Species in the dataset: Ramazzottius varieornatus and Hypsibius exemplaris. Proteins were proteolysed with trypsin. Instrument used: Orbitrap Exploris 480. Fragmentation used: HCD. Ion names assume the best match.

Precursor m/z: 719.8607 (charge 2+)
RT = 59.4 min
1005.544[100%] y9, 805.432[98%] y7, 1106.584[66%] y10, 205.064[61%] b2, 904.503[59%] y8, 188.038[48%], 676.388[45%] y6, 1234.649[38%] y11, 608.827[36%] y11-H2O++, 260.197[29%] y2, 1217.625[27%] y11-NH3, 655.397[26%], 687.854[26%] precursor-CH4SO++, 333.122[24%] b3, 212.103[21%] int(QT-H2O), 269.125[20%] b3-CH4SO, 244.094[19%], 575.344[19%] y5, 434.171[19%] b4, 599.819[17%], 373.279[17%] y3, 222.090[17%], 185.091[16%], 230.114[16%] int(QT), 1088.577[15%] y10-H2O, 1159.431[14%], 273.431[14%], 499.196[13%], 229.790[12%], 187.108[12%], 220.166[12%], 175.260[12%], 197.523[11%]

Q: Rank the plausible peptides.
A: GM(ox)QTTVETSDLLK (firm)

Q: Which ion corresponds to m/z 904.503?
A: The signal at m/z 904.503 is annotated y8: the last 8 residues (VETSDLLK), charge 1+.

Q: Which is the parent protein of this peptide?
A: Diphosphomevalonate decarboxylase (RvY_07700, A0A1D1V355, Ramazzottius varieornatus), residues 214 to 226.

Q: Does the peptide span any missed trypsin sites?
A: None.